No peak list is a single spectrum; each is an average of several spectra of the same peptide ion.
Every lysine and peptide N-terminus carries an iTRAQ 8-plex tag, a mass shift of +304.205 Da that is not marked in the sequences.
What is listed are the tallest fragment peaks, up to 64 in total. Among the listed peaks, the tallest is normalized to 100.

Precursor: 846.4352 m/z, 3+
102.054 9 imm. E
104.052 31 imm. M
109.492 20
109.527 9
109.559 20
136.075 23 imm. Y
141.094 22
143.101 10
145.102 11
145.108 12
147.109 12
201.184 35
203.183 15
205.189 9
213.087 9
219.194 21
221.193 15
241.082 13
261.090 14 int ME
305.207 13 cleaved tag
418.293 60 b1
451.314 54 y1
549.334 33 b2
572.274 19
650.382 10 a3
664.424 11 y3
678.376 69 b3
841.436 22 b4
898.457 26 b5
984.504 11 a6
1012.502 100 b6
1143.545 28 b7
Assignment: LMEYGNMLVMEQ[+0.9840]ENVK, 0.95
Modified residues: deamidation on Q12
Chemical formula: C96[13C]14H181N25[15N]2O34S3
Theoretical neutral mass: 2536.2837 Da
Intensity explained: 67%
From protein: Ribulose bisphosphate carboxylase/oxygenase activase, chloroplastic (RCA, P10896)
Order not shown by the fragments: L8-E13, N14-V15

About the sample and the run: The biological material was derived from Arabidopsis thaliana. The experiment used HCD for fragmentation.